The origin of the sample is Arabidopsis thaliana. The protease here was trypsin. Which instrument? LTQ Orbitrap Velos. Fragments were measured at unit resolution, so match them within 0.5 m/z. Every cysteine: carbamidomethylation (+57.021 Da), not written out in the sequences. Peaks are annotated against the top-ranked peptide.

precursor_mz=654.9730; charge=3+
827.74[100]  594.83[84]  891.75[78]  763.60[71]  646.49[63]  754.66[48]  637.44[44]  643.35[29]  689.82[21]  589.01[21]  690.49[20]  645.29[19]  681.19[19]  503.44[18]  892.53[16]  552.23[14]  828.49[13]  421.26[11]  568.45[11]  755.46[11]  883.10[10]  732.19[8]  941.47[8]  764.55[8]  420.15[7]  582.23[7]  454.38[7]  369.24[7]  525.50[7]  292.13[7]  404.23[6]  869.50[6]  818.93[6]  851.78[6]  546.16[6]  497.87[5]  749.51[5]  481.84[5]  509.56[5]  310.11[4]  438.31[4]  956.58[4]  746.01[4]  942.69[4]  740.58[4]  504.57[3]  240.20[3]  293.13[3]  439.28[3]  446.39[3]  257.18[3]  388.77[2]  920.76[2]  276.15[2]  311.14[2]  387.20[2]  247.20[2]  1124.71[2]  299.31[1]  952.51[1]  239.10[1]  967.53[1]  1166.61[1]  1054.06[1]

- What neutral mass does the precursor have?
  Neutral mass = 3 × (m/z − 1.00728) = 1961.897 Da.

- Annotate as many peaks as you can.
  {"310.11": "y2", "420.15": "y3-H2O", "421.26": "b4-H2O or y3-NH3", "438.31": "y3", "446.39": "b8^2", "481.84": "b9^2", "525.50": "b10^2", "552.23": "b15^3", "582.23": "b11^2", "594.83": "b16^3", "637.44": "b12-H2O^2", "646.49": "b12^2", "681.19": "b13-H2O^2 or b13-NH3^2", "689.82": "b13^2", "763.60": "b14^2", "827.74": "b15^2", "891.75": "b16^2"}

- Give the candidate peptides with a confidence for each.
  * RGPQTVHDASNQSFQQY (99%)

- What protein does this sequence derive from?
  Flowering time control protein FPA (FPA, Q8LPQ9), residues 694 to 710; it is shared, with other genes numbering 4.